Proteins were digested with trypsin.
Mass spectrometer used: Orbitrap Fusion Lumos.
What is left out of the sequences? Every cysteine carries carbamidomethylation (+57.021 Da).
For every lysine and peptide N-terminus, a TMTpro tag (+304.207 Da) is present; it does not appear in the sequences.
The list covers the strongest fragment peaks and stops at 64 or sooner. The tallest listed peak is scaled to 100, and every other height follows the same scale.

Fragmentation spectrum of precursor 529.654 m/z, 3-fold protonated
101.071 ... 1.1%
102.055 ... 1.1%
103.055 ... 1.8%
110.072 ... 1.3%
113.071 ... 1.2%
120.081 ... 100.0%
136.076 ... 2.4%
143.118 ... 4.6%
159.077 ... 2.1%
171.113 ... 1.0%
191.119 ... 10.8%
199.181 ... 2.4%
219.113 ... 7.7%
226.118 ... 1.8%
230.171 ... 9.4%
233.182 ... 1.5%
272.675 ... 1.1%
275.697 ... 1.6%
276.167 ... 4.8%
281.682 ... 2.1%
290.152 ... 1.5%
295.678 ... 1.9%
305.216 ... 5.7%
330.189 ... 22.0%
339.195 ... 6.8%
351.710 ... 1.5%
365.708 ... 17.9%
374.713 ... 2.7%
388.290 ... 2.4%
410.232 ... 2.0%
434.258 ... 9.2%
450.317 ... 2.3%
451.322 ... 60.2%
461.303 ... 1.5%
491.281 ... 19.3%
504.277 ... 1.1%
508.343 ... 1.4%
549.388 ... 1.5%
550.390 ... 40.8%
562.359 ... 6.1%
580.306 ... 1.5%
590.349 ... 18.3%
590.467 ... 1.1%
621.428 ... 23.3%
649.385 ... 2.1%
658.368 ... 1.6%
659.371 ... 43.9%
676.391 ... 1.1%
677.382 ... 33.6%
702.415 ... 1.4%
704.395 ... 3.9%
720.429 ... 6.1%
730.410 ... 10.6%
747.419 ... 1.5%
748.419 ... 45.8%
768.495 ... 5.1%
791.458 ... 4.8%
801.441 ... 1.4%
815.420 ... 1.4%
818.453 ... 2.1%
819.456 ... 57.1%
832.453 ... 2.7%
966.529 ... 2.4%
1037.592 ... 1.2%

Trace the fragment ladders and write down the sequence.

In neutral form, the 3+ precursor at m/z 529.654 has a mass of 1585.940 Da.

y ions in order from the C-terminus, measured from water plus a proton (19.018):
y1 451.322: +432.304 = K(+304.21)
y2 550.390: +99.068 = V
y3 621.428: +71.038 = A
y4 768.495: +147.067 = F
From the last y ion to the whole peptide (MH+): 818.45 = unidentified residues

From the N-terminus, the b series, with one proton (1.007) as its origin:
b1 434.258: +433.251 = E with the terminal +304.21
b2 491.281: +57.023 = G
b3 590.349: +99.068 = V
b4 677.382: +87.033 = S
b5 748.419: +71.037 = A
b6 819.456: +71.037 = A
b7 966.529: +147.073 = F
Remaining mass between the last b ion and MH+ - H2O: 602.41 = unidentified residues

EGVSAAFAVK, calculated mass 1585.932 Da, is the peptide that was matched.

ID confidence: 99%
Interpreted peaks: 451.322 y1; 550.390 y2; 275.697 y2^2; 621.428 y3; 768.495 y4; 434.258 b1; 491.281 b2; 590.349 b3; 677.382 b4; 748.419 b5; 819.456 b6; 966.529 b7; 659.371 b4-H2O; 730.410 b5-H2O; 801.441 b6-H2O; 562.359 a3; 649.385 a4; 720.429 a5; 791.458 a6; 143.118 internal AV-CO; 159.077 internal SA; 171.113 internal AV; 191.119 internal AF-CO; 219.113 internal AF; 290.152 internal AAF; 102.055 imm(E); 120.081 imm(F); 305.216 tag ion